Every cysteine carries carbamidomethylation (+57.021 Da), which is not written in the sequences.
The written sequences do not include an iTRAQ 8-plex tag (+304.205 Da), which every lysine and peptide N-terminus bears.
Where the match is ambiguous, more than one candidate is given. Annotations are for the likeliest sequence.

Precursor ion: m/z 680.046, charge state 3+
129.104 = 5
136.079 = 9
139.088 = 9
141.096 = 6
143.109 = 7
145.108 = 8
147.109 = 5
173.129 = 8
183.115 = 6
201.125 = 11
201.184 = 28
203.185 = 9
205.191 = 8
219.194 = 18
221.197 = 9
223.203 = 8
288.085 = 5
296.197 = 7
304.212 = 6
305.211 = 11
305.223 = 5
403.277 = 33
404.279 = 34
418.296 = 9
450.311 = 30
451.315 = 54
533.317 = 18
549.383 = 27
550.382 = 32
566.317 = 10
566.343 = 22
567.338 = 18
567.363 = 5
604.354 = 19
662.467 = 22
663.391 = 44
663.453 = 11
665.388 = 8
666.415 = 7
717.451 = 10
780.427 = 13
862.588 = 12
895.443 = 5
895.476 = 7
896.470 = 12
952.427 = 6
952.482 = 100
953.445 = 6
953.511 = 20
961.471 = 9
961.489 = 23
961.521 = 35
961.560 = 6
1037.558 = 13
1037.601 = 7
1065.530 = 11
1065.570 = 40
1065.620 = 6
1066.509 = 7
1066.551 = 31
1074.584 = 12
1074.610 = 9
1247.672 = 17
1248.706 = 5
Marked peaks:
451.32: y1 +K
566.34: y2 +D
663.39: y3 +P
418.30: b1 +L
533.32: b2 +D
604.35: b3 +A
717.45: b4 +I
961.52: b6 +ED
1074.61: b7 +L
305.21: cleaved tag
Potential peptides:
1) LDAIEDLMAVPDK	0.99
Modifications: only the fixed ones; Monoisotopic mass: 2037.1278 Da; Organism: Felis catus; Residues the ladder does not order: E5-D6, M8-V10

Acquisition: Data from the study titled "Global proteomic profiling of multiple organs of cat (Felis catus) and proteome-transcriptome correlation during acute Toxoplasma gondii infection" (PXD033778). The origin of the sample is Felis catus. Experimental condition: time: 7 days post-infection. Digestion of the proteins employed trypsin. The experiment used TripleTOF 5600 as its mass spectrometer.